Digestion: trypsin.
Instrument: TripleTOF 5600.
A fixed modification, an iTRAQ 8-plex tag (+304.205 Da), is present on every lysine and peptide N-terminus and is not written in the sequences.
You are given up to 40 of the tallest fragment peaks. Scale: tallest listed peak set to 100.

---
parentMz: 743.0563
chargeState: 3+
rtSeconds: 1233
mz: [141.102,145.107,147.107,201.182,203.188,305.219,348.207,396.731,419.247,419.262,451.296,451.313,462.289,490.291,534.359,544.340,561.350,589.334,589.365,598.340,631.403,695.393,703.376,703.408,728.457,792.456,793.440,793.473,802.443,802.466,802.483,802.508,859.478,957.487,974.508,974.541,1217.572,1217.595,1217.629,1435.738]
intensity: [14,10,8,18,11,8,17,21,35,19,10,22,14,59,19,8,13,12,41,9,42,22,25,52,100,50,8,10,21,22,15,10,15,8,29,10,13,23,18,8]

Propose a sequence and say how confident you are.
NAVNVGDEGGFAPPM[Oxidation]K
ID confidence: 99%

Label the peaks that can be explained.
728.457 y(4)-CH4SO
490.291 b(2)
703.408 b(4)
792.456 y(4)
631.403 y(3)-CH4SO
589.365 b(3)
974.508 b(7)
1217.595 b(10)
802.466 b(5)
451.313 y(1)
695.393 y(3)
396.731 y(4)^2
534.359 y(2)-CH4SO
419.262 b(1)
348.207 y(3)^2
859.478 b(6)
462.289 a(2)
561.350 a(3)
598.340 y(2)
1435.738 b(12)
957.487 b(7)-NH3

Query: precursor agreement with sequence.
The theoretical m/z is 743.0594, which gives an error of -4.2 ppm.